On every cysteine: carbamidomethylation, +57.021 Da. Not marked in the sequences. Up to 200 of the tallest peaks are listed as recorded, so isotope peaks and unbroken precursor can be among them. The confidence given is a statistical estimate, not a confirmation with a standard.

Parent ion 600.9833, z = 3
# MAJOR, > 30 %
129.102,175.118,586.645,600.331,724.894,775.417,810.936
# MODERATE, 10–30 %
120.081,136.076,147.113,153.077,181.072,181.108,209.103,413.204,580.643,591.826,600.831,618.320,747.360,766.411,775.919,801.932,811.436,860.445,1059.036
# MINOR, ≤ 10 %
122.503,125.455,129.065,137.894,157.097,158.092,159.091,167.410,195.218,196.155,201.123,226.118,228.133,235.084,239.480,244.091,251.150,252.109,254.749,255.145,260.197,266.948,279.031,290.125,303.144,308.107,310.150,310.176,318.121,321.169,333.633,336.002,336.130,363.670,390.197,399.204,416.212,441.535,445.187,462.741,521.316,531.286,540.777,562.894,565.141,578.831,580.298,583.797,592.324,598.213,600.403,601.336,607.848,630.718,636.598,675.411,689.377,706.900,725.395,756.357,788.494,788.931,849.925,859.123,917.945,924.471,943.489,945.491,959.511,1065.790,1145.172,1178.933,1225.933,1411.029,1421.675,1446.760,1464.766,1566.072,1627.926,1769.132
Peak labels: y14^2+ = 810.94, y13^2+ = 775.42, y1 = 175.12, y12^2+ = 724.89, y6 = 747.36, y14^2+ iso1 = 811.44, a1 = 153.08, y7 = 860.45, y5 = 618.32, b1 = 181.07, y14-H2O^2+ = 801.93, Imm-Y = 136.08, b7-NH3^2+ = 413.20, y13^2+ iso1 = 775.92, y13-H2O^2+ = 766.41, y11^2+ = 689.38, b2 = 252.11, y1-NH3 = 158.09, y12^2+ iso1 = 725.40, b8-NH3 = 924.47, b6-NH3^2+ = 363.67, y8 = 959.51, internal SL = 201.12, b8-NH3^2+ = 462.74, y4 = 531.29, b10-NH3^2+ = 583.80, y10^2+ = 607.85, internal QD = 244.09
Top hit: (carb)-HATAYRVVIESLQDR
Confidence in the match: 99%
Elemental formula: C77H125N25O25
Calculated monoisotopic mass: 1799.9278 Da
Bond coverage: 11 of 14
Protein's organism: Homo sapiens
Neutral mass: 1799.928 Da

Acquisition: Sampled organism(s): Homo sapiens. Enzyme used for proteolysis: trypsin. The spectra were recorded with HCD fragmentation.